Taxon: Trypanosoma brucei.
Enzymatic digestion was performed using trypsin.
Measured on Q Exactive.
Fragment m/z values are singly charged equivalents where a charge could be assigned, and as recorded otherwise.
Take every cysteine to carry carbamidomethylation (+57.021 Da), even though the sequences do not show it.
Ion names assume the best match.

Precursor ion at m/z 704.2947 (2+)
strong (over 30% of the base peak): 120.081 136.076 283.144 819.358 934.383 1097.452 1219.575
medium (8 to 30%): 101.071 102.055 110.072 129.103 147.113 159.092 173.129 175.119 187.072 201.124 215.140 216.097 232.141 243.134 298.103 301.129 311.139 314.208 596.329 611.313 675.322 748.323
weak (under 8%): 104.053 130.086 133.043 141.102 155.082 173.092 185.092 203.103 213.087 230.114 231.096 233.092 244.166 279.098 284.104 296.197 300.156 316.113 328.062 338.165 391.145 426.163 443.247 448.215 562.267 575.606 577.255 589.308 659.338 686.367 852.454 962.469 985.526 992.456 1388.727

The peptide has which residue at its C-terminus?
Arginine, written R.

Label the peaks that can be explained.
* 175.119 = y1 +R
* 232.141 = y2 +G
* 448.215 = y4 +TN[Deamidated]
* 577.255 = y5 +E
* 748.323 = y7 +GN
* 819.358 = y8 +A
* 934.383 = y9 +D
* 1097.452 = y10 +Y
* 311.139 = b2 +YF
* 283.144 = a2
* 187.072 = internal DA
* 203.103 = internal ET-28
* 213.087 = internal ET-18
* 231.096 = internal ET
* 279.098 = internal YD
* 426.163 = internal FYD
* 102.055 = Imm-E
* 120.081 = Imm-F
* 136.076 = Imm-Y

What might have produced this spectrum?
YFYDAGNETN[Deamidated]GR [fairly high]

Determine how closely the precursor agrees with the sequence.
The calculated m/z equals 704.2942; accordingly, the error equals +0.7 ppm.

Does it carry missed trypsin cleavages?
No missed cleavages.

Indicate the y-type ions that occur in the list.
y1, y2, y4, y5, y7, y8, y9 and y10.

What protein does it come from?
Protein kinase, putative (Tb10.70.4100, Q38BR3), residues 540 to 551.